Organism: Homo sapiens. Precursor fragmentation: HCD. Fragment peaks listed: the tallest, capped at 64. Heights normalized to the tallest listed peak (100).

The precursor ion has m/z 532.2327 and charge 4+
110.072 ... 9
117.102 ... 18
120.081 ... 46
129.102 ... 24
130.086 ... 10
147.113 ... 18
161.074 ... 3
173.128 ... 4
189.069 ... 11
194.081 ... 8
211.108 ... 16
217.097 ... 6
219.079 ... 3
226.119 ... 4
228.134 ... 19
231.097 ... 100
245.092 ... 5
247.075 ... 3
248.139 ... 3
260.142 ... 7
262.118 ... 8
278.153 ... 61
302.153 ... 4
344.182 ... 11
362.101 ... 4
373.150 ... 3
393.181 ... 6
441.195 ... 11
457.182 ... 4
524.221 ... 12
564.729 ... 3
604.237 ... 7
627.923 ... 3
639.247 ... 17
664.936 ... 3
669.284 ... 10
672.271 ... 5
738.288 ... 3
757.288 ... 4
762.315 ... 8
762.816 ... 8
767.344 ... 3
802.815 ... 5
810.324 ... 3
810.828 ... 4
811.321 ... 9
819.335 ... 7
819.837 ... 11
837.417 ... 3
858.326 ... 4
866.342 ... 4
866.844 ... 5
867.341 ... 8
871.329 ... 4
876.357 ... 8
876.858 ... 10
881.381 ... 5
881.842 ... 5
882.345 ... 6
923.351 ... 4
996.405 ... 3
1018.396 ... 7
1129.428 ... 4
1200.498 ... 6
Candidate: VQFNNGEHGFDNKDMDMK
Probability: 99%
Chemical formula: C89H132N26O31S2 | Intensity explained: 57% | Backbone bonds with an ion: 14 of 17 | Protein match: Ectonucleotide pyrophosphatase/phosphodiesterase family member 7 (ENPP7, Q6UWV6) | Location: 346-363 | Precursor neutral mass: 2124.902 Da
Peaks accounted for: y1 (147.11); y2 (278.15); y3 (393.18); y4 (524.22); y5 (639.25); y6 (767.34); y7 (881.38); y7++ (441.20); y8 (996.41); y10 (1200.50); y11++ (669.28); y13++ (762.32); y14++ (819.34); y15++ (876.36); b2 (228.13); y1-H2O (129.10); y1-NH3 (130.09); y2-H2O (260.14); y14-H2O++ (810.32); y14-NH3++ (810.83); b2-NH3 (211.11); internal DM-CO (219.08); internal DM (247.08); internal FN (262.12); internal DMD (362.10); internal HGFD (457.18); H immonium (110.07); F immonium (120.08); y13++ 13C (762.82); y14++ 13C (819.84); y15++ 13C (876.86)